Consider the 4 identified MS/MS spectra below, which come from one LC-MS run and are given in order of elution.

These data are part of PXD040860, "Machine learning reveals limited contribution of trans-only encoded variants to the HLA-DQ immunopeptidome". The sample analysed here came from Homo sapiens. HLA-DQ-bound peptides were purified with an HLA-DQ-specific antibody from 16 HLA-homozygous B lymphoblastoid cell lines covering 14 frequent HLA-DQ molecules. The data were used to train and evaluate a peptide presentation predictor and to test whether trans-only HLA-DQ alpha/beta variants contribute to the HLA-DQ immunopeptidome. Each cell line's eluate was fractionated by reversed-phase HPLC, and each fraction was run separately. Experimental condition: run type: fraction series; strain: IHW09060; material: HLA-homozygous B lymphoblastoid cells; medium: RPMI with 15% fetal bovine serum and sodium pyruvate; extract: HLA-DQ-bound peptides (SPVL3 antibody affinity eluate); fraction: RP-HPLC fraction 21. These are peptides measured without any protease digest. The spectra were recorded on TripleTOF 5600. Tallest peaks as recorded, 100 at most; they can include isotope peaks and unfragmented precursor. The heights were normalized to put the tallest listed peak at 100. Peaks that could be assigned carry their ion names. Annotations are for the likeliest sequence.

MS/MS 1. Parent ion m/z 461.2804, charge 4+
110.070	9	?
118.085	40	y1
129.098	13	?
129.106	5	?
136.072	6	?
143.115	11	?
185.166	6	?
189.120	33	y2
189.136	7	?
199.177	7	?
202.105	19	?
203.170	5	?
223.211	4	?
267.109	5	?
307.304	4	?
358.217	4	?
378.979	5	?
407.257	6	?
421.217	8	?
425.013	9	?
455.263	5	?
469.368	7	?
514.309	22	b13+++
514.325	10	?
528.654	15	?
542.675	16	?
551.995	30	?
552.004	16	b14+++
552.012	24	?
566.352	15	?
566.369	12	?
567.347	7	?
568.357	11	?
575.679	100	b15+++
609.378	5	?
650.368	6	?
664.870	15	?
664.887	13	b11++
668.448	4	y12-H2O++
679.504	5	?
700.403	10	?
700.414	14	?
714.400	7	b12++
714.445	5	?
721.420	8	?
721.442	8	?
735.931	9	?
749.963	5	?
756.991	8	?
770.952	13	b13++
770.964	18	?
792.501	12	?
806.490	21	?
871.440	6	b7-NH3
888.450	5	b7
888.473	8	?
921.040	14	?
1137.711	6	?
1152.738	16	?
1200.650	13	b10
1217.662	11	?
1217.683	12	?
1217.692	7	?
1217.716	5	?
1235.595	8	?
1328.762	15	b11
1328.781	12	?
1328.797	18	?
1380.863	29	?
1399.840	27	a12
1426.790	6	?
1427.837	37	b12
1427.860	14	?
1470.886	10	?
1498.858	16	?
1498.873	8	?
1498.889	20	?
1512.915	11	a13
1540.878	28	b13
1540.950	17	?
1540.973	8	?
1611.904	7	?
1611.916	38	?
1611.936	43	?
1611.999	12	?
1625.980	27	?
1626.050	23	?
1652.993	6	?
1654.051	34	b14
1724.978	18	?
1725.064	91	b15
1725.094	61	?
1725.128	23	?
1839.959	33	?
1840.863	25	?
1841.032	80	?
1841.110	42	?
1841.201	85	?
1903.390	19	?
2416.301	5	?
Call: ARNFERNKAIKVIIAV, probability 98%

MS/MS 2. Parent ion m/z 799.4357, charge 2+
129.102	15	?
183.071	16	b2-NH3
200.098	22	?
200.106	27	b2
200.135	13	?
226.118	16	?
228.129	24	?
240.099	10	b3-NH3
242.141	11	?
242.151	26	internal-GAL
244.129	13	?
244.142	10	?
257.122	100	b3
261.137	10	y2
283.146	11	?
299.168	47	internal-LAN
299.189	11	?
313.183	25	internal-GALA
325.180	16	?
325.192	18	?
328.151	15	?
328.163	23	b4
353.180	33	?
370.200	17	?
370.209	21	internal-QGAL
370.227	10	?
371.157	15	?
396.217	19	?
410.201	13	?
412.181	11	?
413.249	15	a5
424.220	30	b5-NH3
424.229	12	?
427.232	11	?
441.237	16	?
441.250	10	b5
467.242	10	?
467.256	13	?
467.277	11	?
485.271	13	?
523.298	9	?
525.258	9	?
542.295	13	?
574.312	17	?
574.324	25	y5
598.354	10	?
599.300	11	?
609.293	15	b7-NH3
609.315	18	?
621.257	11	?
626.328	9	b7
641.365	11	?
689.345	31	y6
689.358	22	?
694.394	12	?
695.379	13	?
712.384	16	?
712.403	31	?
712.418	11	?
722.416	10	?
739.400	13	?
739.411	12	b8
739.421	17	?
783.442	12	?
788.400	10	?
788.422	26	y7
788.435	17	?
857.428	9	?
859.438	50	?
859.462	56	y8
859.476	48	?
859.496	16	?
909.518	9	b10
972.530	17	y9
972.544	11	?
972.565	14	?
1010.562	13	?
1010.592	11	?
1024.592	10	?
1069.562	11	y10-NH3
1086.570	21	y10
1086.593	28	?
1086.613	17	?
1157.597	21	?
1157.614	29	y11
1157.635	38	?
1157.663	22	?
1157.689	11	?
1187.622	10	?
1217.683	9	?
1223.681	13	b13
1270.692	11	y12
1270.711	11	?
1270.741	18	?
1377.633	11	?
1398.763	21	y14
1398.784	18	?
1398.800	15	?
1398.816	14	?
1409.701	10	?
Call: AQGALANIAVDKANLE, probability 99%

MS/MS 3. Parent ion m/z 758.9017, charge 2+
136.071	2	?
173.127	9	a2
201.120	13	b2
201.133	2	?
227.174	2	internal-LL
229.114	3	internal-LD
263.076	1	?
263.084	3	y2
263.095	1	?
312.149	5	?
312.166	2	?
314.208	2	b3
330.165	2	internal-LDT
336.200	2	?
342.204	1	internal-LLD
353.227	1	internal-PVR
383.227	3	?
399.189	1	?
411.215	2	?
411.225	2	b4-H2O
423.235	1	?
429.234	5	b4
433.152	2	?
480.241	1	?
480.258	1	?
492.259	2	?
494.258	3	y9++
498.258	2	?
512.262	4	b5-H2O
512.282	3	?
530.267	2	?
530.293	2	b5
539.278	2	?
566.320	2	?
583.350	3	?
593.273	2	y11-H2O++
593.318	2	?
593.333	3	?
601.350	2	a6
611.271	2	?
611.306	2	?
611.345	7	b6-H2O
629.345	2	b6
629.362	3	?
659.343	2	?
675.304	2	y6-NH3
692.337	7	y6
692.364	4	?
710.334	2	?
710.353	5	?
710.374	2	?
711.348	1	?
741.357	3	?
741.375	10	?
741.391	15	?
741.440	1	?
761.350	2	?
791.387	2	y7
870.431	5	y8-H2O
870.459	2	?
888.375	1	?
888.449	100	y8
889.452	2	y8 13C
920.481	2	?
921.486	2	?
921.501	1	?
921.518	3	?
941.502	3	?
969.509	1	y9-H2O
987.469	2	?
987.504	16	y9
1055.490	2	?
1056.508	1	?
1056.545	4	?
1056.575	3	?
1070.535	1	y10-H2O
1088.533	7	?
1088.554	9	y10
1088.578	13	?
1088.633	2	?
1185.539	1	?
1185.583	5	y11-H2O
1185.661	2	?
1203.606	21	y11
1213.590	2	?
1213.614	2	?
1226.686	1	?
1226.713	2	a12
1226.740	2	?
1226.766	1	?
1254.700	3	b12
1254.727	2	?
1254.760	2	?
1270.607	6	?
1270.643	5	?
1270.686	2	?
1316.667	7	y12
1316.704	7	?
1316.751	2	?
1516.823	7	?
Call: SLLDTVPVRSSVDE, probability 99%

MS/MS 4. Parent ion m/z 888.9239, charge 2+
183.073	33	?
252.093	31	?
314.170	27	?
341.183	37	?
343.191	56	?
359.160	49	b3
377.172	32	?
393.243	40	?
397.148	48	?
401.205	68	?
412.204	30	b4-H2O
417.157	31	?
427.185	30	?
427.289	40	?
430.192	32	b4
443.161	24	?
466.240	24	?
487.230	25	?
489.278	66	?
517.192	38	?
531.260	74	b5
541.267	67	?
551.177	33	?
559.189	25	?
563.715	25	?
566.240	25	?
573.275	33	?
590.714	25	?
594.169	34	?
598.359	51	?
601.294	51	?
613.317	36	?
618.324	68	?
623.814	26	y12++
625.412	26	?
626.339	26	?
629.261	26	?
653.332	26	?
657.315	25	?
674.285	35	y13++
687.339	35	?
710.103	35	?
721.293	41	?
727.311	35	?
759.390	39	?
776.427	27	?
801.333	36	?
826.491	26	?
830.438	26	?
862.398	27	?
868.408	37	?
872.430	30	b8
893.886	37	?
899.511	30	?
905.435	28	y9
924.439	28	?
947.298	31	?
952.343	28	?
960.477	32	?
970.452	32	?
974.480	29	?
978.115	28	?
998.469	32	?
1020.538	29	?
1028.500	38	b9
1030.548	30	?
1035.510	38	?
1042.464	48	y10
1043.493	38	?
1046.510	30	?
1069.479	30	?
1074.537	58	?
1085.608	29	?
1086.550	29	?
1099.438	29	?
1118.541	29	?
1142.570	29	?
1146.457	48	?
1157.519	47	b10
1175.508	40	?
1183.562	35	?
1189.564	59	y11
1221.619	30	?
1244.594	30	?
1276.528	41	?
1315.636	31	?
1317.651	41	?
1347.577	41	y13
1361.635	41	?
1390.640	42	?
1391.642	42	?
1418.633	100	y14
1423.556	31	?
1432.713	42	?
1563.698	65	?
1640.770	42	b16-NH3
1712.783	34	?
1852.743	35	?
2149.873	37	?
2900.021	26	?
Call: RDSATGFHREGPTSSAT, probability 85%; or MLNATVM(ox)NHGDTLTATA, probability 5%
The fragments do not clearly separate these candidates.